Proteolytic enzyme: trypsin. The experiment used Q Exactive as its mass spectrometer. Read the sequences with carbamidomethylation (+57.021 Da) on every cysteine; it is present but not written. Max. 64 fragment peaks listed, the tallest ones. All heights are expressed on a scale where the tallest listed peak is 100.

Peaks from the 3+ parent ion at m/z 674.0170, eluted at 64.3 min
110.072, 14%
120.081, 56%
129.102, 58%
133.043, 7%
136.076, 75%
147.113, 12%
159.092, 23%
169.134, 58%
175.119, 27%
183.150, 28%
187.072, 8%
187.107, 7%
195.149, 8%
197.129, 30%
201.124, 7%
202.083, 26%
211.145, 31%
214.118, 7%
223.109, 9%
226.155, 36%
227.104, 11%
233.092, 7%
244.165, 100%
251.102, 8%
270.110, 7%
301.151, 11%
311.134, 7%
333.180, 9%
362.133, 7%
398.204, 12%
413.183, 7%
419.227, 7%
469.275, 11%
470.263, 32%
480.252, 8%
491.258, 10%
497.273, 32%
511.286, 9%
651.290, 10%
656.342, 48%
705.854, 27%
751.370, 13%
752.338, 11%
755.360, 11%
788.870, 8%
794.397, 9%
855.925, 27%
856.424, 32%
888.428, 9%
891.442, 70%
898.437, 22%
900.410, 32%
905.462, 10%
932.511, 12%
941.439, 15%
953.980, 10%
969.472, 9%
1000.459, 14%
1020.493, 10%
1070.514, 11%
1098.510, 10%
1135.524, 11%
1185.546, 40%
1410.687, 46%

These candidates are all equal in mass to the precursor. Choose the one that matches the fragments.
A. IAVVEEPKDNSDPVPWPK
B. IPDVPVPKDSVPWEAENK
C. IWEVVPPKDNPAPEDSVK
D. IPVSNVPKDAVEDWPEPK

Choice D, IPVSNVPKDAVEDWPEPK.

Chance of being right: 99%
Fragment assignments:
* 147.113 = y1
* 244.165 = y2
* 187.107 = y3 2+
* 470.263 = y4
* 656.342 = y5
* 900.410 = y7
* 1070.514 = y9
* 1185.546 = y10
* 1410.687 = y12
* 705.854 = y12 2+
* 855.925 = y15 2+
* 905.462 = y16 2+
* 953.980 = y17 2+
* 211.145 = b2
* 511.286 = b5
* 129.102 = y1-H2O
* 226.155 = y2-H2O
* 932.511 = b9-H2O
* 183.150 = a2
* 301.151 = int. VSN
* 398.204 = int. PVSN
* 413.183 = int. WPE
* 497.273 = int. PVSNV
* 159.092 = imm(W)
* 856.424 = y15 2+ iso1